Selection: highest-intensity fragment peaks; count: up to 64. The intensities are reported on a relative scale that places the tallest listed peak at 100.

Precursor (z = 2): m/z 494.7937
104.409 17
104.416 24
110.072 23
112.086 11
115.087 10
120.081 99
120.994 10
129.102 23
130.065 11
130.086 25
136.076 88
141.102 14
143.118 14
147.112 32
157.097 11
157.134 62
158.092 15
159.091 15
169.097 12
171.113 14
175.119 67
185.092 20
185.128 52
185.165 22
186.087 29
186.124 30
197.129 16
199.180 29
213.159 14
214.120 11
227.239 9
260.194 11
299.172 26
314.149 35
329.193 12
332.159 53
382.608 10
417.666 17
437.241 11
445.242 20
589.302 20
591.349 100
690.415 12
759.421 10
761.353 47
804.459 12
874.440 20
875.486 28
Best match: IANVPSFIK
Estimated probability: 99%
Modifications: none | Precursor mass error: -2.5 ppm | Explained intensity: 46% | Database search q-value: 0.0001 | Protein match: Chemotaxis protein CheW (cheW, A0ABR4REA5) | Position in protein: 50-58 | Species: Bordetella bronchiseptica | Precursor neutral mass: 987.573 Da
Matched peaks:
147.11 y1
260.19 y2
591.35 y5
690.42 y6
804.46 y7
875.49 y8
185.13 b2
299.17 b3
129.10 y1-H2O
130.09 y1-NH3
157.13 a2
314.15 internal-PSF-H2O
332.16 internal-PSF
445.24 internal-PSFI
120.08 immonium F

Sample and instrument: The origin of the sample is Bordetella bronchiseptica. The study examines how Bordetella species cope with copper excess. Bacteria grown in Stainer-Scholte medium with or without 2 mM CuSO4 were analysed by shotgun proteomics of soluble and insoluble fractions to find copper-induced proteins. Peptides were produced with trypsin as the protease. The instrument in this experiment was Q Exactive.